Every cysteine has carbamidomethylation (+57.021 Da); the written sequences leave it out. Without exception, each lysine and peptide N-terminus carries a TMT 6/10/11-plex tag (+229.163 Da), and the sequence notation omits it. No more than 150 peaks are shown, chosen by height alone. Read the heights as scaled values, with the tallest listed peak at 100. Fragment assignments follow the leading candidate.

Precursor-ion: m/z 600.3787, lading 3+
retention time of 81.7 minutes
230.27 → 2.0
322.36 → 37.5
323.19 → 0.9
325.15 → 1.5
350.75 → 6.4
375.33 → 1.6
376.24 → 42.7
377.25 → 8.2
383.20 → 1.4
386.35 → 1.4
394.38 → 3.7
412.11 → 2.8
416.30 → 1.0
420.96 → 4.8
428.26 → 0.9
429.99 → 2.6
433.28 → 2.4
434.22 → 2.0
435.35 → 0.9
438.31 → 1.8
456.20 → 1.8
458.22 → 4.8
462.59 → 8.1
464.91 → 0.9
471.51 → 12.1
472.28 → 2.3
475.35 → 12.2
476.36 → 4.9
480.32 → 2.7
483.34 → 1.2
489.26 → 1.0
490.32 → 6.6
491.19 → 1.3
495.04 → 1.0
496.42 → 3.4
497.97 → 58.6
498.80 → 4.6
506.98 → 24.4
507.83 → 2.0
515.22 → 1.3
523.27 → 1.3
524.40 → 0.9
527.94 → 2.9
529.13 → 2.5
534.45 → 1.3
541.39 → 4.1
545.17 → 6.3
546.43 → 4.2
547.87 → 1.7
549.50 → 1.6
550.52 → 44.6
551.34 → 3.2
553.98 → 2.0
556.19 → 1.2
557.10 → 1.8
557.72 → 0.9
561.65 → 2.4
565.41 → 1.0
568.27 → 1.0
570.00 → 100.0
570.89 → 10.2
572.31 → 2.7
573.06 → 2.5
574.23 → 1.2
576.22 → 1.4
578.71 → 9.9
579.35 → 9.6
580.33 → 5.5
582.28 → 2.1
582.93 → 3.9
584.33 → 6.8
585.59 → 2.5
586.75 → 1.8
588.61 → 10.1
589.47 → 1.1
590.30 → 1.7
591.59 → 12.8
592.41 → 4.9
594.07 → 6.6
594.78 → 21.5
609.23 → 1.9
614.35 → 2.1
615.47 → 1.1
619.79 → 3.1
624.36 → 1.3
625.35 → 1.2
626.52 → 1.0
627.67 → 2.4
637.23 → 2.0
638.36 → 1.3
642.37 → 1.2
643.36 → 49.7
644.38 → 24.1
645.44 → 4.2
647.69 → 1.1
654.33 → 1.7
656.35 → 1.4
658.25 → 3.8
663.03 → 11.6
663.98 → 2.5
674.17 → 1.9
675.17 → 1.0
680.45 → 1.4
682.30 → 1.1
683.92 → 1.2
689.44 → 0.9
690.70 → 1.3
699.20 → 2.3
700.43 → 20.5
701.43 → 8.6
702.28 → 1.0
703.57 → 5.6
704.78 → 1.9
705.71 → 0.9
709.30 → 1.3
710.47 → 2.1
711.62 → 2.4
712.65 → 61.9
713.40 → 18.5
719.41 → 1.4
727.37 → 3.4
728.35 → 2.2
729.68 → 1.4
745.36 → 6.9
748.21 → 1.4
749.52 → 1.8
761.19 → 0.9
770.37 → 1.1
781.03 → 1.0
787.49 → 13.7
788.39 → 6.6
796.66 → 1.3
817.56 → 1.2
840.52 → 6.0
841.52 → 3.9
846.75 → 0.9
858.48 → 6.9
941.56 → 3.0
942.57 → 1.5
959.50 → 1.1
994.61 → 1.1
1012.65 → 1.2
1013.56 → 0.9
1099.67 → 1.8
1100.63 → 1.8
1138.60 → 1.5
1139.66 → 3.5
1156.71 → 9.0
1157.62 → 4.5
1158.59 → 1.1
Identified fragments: y1 +K 376.24 | y2 +V 475.35 | y3 +A 546.43 | y4 +P 643.36 | y4(2+) 322.36 | y5 +G 700.43 | y5(2+) 350.75 | y6 +S 787.49 | y7 +A 858.48 | y8(2+) +T 480.32 | b4 614.35 | b5 +L 727.37 | b6 +L 840.52 | b7 +T 941.56 | b8(2+) +A 506.98 | b9(2+) +S 550.52 | b10 +G 1156.71 | b10(2+) 578.71 | b12(2+) +PA 663.03 | b13(2+) +V 712.65 | b8-H2O(2+) 497.97 | b10-H2O(2+) 570.00 | b7(2+) or y8-H2O(2+) 471.51 | y1 13C 377.25 | y2 13C 476.36 | b4 13C 615.47 | y4 13C 644.38 | y5 13C 701.43 | y6 13C 788.39 | b7 13C 942.57 | b10 13C 1157.62
Suggested sequence: ADVVLLTASGPAVK, probability 0.99
PTMs: only the fixed ones; Formula: C76[13C]8H145N17[15N]2O23; Calculated monoisotopic mass: 1798.0970 Da; Precursor mass error: +9.6 ppm; Bond coverage: 10 of 13; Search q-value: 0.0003; Protein match: L-amino-acid oxidase (IL4I1, Q96RQ9); Location: 315-328; Protein's organism: Homo sapiens; Neutral mass: 1798.114 Da; Residues whose order the peaks leave open: A1-V4

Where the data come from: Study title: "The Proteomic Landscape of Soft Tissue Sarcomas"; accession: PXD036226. Source organism: Homo sapiens. Protein cleavage by trypsin. Spectra were acquired by CID fragmentation; the instrument was Orbitrap Fusion Lumos. Fragment tolerance: 0.5 m/z.